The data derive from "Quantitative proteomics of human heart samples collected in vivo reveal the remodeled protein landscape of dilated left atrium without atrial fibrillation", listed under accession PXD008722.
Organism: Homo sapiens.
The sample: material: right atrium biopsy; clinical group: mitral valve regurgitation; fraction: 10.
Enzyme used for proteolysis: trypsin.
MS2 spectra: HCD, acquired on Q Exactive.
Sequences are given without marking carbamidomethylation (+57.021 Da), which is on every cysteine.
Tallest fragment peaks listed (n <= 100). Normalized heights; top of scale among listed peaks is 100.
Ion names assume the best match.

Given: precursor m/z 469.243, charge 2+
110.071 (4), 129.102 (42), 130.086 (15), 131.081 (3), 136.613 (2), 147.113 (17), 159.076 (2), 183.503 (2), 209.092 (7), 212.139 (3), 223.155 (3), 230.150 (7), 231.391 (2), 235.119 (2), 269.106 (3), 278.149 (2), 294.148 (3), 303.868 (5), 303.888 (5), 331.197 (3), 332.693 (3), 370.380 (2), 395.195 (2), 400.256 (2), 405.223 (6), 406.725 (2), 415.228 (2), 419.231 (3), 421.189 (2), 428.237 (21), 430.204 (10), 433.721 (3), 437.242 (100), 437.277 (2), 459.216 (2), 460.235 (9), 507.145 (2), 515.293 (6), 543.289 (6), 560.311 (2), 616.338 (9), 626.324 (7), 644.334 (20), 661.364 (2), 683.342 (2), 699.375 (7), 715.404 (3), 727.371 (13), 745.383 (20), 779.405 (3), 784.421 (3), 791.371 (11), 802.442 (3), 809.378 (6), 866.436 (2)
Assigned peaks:
147.11 y1 +K
294.15 y2 +M(+15.99)
395.20 y3 +T
332.69 y5²⁺ +RL
779.41 y6 +D
866.44 y7 +S
433.72 y7²⁺
159.08 b2 +AS
430.20 b4 +DR
543.29 b5 +L
644.33 b6 +T
791.37 b7 +M(+15.99)
129.10 y1-H2O
130.09 y1-NH3
230.15 y2-CH4SO
331.20 y3-CH4SO
715.40 y6-CH4SO
802.44 y7-CH4SO
626.32 b6-H2O
727.37 b7-CH4SO
131.08 a2
515.29 a5
616.34 a6
437.24 prec-CH4SO²⁺
460.24 prec-H2O²⁺
Sequence: ASDRLTM(+15.99)K [high]
Chemical formula: C37H68N12O14S
Bond coverage: 7 of 7
Measured neutral mass: 936.471 Da
Residues the ladder does not order: none